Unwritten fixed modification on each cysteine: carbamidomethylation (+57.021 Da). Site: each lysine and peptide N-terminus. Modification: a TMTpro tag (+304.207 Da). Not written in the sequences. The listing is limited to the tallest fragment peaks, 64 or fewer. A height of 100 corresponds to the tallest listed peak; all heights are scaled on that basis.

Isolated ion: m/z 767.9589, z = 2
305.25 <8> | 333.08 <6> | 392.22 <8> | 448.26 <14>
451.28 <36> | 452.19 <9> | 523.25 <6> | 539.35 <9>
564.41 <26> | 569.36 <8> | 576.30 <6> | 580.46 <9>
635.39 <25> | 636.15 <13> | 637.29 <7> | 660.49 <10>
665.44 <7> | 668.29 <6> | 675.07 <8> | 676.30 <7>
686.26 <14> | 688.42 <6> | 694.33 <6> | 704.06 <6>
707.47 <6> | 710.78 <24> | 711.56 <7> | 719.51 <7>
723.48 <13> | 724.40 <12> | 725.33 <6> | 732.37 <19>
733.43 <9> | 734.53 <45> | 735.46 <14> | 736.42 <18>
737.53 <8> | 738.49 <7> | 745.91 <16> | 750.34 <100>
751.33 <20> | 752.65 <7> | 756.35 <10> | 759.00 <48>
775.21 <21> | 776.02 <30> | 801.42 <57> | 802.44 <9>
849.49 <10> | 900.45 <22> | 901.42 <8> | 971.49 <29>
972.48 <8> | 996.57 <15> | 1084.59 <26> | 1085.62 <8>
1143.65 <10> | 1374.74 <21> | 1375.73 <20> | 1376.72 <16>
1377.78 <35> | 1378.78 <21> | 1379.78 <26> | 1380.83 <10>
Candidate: SFFDVALK
Certainty: 99%
Elemental formula: C61[13C]14H117N11[15N]4O18
Calculated mass: 1533.9052 Da
Precursor error: -1.3 ppm
Intensity explained: 42%
Cleavages seen: 7 of 7
Protein: Aryl hydrocarbon receptor (AHR, P35869)
Residues: 81-88
Species: Homo sapiens
Observed mass: 1533.903 Da
Order taken from the database: none
Annotation: 801.42 b4, 759.00 p-H2O²⁺, 734.53 y4, 451.28 y1, 971.49 b6, 564.41 y2, 1084.59 b7, 635.39 y3, 900.45 b5, 996.57 y6, 735.46 y4 M+1, 686.26 b3, 1143.65 y7, 849.49 y5, 539.35 b2, 452.19 y1 M+1, 802.44 b4 M+1, 392.22 b1, 972.48 b6 M+1, 901.42 b5 M+1, 1085.62 b7 M+1, 668.29 b3-H2O

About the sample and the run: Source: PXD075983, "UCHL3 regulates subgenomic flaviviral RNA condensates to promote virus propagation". In terms of species, the sample is from Homo sapiens. Experimental condition: strain: HEK293; material: streptavidin pulldown of cell lysate; extract: biotinylated proteins (BASU proximity labelling, streptavidin enrichment); mixed conditions: ZIKV sfRNA-BoxB or control RNA motif, Zika virus or mock infection. Proteins were cut into peptides with trypsin. Spectra from Q Exactive HF, fragmentation method CID. Fragment masses are of low resolution, good to about 0.5 m/z.